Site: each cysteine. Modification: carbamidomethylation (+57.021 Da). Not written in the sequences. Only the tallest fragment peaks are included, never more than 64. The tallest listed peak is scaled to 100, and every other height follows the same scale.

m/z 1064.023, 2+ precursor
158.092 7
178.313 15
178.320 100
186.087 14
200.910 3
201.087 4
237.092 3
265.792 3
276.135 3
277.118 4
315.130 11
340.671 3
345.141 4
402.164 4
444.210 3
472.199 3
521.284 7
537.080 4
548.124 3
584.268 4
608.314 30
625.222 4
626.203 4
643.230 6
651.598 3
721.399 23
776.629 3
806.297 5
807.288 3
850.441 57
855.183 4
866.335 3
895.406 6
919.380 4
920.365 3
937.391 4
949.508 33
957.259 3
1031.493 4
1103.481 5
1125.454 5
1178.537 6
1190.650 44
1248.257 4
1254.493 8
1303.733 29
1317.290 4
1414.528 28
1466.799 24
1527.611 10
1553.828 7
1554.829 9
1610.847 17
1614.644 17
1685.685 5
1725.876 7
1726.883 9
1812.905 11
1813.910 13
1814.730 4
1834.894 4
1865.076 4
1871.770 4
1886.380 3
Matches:
- NAESN(deam)GSYLQLVEISRAQF (99%)
Modified residues: deamidation on N5
Calculated monoisotopic mass: 2126.0280 Da
Cleavages seen: 13 of 18
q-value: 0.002
Source protein: Alpha-2-HS-glycoprotein (AHSG, P12763)
Position in protein: 172-190
Taxon: Bos taurus
Fragment assignments:
158.092 7 a2+
178.313 15 ?
178.320 100 ?
186.087 14 b2+
200.910 3 ?
201.087 4 internal AE
237.092 3 ?
265.792 3 ?
276.135 3 y2-H2O+
277.118 4 y2-NH3+
315.130 11 b3+
340.671 3 ?
345.141 4 ?
402.164 4 b4+
444.210 3 ?
472.199 3 ?
521.284 7 y4+
537.080 4 ?
548.124 3 ?
584.268 4 ?
608.314 30 y5+
625.222 4 ?
626.203 4 ?
643.230 6 b7-H2O+
651.598 3 ?
721.399 23 y6+
776.629 3 ?
806.297 5 b8-H2O+
807.288 3 ?
850.441 57 y7+
855.183 4 ?
866.335 3 ?
895.406 6 ?
919.380 4 b9-H2O+
920.365 3 b9-NH3+
937.391 4 b9+
949.508 33 y8+
957.259 3 ?
1031.493 4 ?
1103.481 5 ?
1125.454 5 ?
1178.537 6 b11+
1190.650 44 y10+
1248.257 4 ?
1254.493 8 ?
1303.733 29 y11+
1317.290 4 ?
1414.528 28 ?
1466.799 24 y12+
1527.611 10 ?
1553.828 7 y13+
1554.829 9 y13+ iso1
1610.847 17 y14+
1614.644 17 ?
1685.685 5 ?
1725.876 7 y15+
1726.883 9 y15+ iso1
1812.905 11 y16+
1813.910 13 y16+ iso1
1814.730 4 ?
1834.894 4 ?
1865.076 4 ?
1871.770 4 ?
1886.380 3 ?

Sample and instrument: The sample was taken from Homo sapiens. Recorded for this sample: method: Orbitrap Fusion Lumos, chymotrypsin digest, EThcD. Cleavage enzyme: chymotrypsin. Fragmented by HCD.